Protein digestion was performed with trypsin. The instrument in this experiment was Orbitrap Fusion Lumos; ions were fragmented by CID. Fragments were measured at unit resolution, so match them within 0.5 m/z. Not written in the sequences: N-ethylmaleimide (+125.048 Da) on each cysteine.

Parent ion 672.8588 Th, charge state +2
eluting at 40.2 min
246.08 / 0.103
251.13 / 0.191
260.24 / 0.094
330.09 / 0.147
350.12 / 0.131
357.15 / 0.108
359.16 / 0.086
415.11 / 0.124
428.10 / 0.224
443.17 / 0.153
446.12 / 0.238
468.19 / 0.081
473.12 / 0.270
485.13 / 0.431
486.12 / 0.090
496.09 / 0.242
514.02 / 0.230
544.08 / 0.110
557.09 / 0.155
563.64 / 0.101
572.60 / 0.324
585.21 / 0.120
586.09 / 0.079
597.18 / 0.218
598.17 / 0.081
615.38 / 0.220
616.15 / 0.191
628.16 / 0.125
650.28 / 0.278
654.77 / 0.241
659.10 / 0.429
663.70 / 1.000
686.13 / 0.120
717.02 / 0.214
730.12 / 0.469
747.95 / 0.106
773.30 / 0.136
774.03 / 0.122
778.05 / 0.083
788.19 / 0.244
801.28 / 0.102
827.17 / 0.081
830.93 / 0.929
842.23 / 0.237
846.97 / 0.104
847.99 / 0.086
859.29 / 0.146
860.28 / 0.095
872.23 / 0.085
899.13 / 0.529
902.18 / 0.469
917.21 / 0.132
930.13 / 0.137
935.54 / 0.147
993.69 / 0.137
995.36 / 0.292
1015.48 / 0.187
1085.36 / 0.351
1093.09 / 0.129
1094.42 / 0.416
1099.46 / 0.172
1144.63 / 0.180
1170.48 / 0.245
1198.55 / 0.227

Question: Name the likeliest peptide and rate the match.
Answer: TVEIATADANLAR
Chance of being right: 99%
Alternative assignments: n/a

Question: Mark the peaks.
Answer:
663.70  prec-H2O++
902.18  y9
730.12  y7
659.10  y6
572.60  y11++
473.12  y4
1170.48  b12
496.09  b5-H2O
514.02  b5
597.18  b6-H2O
1015.48  y10
1099.46  b11
443.17  b4
330.09  b3 or y6++
415.11  a4
686.13  b7
544.08  y5
246.08  y2
801.28  b8
359.16  y3
872.23  b9
598.17  b6-H2O M+1

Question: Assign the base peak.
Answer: The m/z 663.70 peak is prec-H2O++, meaning the whole peptide after loss of water.